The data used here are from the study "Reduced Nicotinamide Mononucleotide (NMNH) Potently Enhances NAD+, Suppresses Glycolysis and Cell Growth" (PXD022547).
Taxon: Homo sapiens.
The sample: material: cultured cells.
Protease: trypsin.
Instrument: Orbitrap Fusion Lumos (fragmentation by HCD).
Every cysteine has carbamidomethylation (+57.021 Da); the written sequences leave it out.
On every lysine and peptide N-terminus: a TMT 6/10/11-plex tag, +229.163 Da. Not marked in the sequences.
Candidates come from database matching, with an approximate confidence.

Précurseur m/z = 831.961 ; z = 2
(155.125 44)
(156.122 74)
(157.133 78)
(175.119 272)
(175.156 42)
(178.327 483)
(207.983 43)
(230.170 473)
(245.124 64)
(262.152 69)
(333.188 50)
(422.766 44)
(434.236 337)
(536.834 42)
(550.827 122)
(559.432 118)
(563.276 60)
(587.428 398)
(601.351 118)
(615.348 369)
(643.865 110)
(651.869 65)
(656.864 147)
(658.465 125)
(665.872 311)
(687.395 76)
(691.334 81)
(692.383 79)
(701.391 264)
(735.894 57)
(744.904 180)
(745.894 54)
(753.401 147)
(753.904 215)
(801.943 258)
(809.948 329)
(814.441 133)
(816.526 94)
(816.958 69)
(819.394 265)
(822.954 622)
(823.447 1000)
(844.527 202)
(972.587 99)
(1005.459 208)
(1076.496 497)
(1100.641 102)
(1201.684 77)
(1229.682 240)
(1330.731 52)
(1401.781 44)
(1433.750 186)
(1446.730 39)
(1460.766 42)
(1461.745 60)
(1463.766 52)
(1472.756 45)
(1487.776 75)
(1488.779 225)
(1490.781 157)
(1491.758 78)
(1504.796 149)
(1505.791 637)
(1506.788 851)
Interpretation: KAGEQQETASR 99%
Mods: only the fixed ones; Molecular formula: C63[13C]8H121N19[15N]2O24; Share of listed intensity explained: 57%; Backbone bonds with an ion: 9 of 10; Organism: Homo sapiens; Observed mass: 1661.907 Da
Assignments:
823.45: p-NH3^2
822.95: p-H2O^2
1076.50: y10
230.17: cleaved tag
587.43: b1
615.35: b7^2
434.24: y4
665.87: b8^2
175.12: y1
819.39: y7
701.39: b9^2
1229.68: b7
1005.46: y9
844.53: b4
744.90: b10^2
656.86: b8-H2O^2
658.47: b2
550.83: b6^2
559.43: a1
1100.64: b6
972.59: b5
691.33: y6
692.38: b9-H2O^2
262.15: y2
245.12: y2-NH3
563.28: y5
735.89: b10-H2O^2
1330.73: b8
333.19: y3
1401.78: b9